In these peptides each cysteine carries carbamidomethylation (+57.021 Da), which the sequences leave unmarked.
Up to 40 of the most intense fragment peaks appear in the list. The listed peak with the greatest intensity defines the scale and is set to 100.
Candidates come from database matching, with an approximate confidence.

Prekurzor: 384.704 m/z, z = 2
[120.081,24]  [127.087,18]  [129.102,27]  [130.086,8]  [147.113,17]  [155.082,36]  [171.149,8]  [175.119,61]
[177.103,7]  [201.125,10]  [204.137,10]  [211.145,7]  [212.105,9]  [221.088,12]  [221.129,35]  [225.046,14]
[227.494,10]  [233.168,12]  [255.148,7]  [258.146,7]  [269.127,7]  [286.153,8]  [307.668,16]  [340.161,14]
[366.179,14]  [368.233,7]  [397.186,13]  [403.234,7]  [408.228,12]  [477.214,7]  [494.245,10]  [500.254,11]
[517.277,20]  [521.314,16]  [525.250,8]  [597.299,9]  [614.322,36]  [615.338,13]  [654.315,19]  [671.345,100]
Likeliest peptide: PGPNQQK (confidence 99%)
Mods: none | Formula: C32H53N11O11 | Calculated mass: 767.3926 Da | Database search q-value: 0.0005 | Protein: Uncharacterized protein (LOC783113, A0A3Q1LK53) | Organism: Bos taurus | Measured neutral mass: 767.393 Da | Order not shown by the fragments: none
Peaks accounted for: 147.11 (y1), 403.23 (y3), 517.28 (y4), 614.32 (y5), 307.67 (y5 2+), 671.35 (y6), 155.08 (b2), 366.18 (b4), 494.25 (b5), 129.10 (y1-H2O), 130.09 (y1-NH3), 258.15 (y2-NH3), 500.25 (y4-NH3), 597.30 (y5-NH3), 654.32 (y6-NH3), 477.21 (b5-NH3), 127.09 (a2), 212.11 (int(PN)), 269.13 (int(GPN)), 340.16 (int(PNQ)), 397.19 (int(GPNQ))

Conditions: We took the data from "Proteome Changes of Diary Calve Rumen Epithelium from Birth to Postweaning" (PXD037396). Sample organism: Bos taurus. Conditions of this sample: strain: Holstein; material: rumen epithelium. Proteins were digested with trypsin. Precursors were fragmented using HCD; instrument: Q Exactive HF.